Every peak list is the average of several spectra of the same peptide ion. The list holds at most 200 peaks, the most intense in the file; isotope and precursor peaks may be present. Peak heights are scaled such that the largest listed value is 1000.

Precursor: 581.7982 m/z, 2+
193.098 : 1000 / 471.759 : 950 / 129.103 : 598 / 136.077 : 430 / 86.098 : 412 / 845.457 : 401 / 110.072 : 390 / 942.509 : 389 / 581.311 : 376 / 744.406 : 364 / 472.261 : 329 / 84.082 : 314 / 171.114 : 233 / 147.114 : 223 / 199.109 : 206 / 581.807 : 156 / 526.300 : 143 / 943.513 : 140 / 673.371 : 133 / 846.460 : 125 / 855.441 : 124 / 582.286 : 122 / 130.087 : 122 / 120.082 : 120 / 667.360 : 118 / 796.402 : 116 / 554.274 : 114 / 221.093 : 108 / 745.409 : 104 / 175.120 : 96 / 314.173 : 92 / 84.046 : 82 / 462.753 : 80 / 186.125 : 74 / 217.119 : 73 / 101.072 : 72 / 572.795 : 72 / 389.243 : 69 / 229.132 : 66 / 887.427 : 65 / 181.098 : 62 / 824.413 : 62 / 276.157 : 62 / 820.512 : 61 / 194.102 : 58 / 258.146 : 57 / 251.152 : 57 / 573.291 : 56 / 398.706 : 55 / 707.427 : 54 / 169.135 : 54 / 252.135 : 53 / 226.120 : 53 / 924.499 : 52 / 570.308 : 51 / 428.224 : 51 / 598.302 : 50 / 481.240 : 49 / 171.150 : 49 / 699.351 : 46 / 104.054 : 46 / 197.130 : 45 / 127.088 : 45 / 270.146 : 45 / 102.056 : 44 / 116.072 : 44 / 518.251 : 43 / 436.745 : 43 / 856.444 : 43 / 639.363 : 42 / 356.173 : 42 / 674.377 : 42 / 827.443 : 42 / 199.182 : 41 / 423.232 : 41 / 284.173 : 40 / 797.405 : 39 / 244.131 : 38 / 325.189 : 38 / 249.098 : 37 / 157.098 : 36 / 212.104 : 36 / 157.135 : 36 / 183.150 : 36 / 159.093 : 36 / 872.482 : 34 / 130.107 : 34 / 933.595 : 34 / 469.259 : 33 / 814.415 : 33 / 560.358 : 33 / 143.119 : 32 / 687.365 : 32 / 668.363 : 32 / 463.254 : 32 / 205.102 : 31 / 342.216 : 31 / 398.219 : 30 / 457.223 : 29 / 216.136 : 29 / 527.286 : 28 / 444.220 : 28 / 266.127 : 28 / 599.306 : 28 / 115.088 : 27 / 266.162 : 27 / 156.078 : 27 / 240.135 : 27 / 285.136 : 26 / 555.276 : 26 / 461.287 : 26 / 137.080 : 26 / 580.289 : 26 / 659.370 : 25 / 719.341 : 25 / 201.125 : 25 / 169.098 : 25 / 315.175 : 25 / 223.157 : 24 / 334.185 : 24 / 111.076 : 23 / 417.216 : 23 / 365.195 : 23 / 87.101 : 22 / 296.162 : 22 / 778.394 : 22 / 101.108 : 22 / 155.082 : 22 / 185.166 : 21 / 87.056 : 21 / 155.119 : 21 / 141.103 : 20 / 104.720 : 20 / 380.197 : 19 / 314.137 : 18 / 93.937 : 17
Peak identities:
  84.046 imm E-H2O
  84.082 imm K-NH3
  86.098 imm L/I
  87.101 imm L/I iso1
  101.108 imm K
  102.056 imm E
  110.072 imm H
  111.076 imm H iso1
  120.082 imm F
  129.103 y1-H2O
  130.087 y1-NH3
  130.107 y1-H2O iso1
  136.077 imm Y
  137.080 imm Y iso1
  147.114 y1
  171.114 int PT-CO
  181.098 int PT-H2O
  193.098 a2
  194.102 a2 iso1
  199.109 int PT
  221.093 b2
  223.157 int HL-CO
  251.152 int HL
  252.135 int PTA-H2O
  258.146 y2-H2O
  270.146 int PTA
  276.157 y2
  285.136 int FH
  356.173 int AFH
  380.197 int HLE
  389.243 y3
  398.219 int FHL
  417.216 int PTAF
  423.232 y7++
  457.223 int TAFH
  462.753 y8-H2O++
  463.254 y8-H2O++ iso1
  469.259 int AFHL
  471.759 y8++
  472.261 y8++ iso1
  526.300 y4
  554.274 int PTAFH
  555.276 int PTAFH iso1
  572.795 precursor-H2O++
  573.291 precursor-H2O++ iso1
  581.807 precursor++
  667.360 int PTAFHL
  668.363 int PTAFHL iso1
  673.371 y5
  674.377 y5 iso1
  744.406 y6
  745.409 y6 iso1
  827.443 y7-H2O
  845.457 y7
  846.460 y7 iso1
  924.499 y8-H2O
  942.509 y8
  943.513 y8 iso1
Ranked matches:
- GYPTAFHLEK, probability 0.99
Theoretical neutral mass: 1161.5819 Da
Share of listed intensity explained: 71%
Bond coverage: 8 of 9
Protein match: Ribonuclease HII (rnhB, P10442)
Location: 164-173
Stretches of unproven order: G1-Y2

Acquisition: Sample origin: Escherichia coli. Acquired with HCD fragmentation.